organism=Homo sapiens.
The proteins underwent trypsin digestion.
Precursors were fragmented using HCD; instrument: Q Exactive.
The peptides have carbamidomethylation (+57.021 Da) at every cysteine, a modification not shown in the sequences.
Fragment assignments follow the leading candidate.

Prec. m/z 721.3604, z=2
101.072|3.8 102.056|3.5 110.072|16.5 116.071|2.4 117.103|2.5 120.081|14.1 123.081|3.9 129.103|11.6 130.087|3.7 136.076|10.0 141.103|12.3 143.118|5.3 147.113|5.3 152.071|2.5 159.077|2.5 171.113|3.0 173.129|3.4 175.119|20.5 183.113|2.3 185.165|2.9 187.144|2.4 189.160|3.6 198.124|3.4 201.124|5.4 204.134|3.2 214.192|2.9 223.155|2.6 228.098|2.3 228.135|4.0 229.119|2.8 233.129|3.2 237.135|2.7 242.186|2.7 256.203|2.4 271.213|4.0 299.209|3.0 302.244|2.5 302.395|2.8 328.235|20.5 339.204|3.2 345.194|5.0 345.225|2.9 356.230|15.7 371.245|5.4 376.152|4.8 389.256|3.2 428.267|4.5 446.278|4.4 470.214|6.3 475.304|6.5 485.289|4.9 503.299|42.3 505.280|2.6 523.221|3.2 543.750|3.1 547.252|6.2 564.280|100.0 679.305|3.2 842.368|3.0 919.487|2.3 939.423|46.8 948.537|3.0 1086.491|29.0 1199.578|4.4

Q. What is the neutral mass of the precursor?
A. Result 1440.706 Da; calc: (m/z − 1.00728) × 2.

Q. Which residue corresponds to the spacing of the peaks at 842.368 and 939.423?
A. Gap 97.055: proline (P), residue mass 97.053.

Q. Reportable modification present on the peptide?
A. Yes, modified as follows: a diglycine remnant of ubiquitin on K1.

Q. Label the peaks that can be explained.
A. y1 +R = 175.119, y4 +PYE = 564.280, y5 +D = 679.305, y6 +Y = 842.368, y7 +P = 939.423, y7++ = 470.214, y8 +F = 1086.491, y8++ = 543.750, y9 +L = 1199.578, b2 +K[GG]L = 356.230, b3 +F = 503.299, y4-NH3 = 547.252, b2-NH3 = 339.204, b3-H2O = 485.289, a2 = 328.235, a3 = 475.304, int PYD = 376.152, int FPYD = 523.221, imm. E = 102.056, imm. F = 120.081, imm. Y = 136.076

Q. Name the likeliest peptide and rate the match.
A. K[GG]LFPYDPYER
Match probability: 99%

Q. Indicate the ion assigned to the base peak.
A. m/z 564.280 is assigned as y4, that is, the last 4 residues (PYER), charge 1+.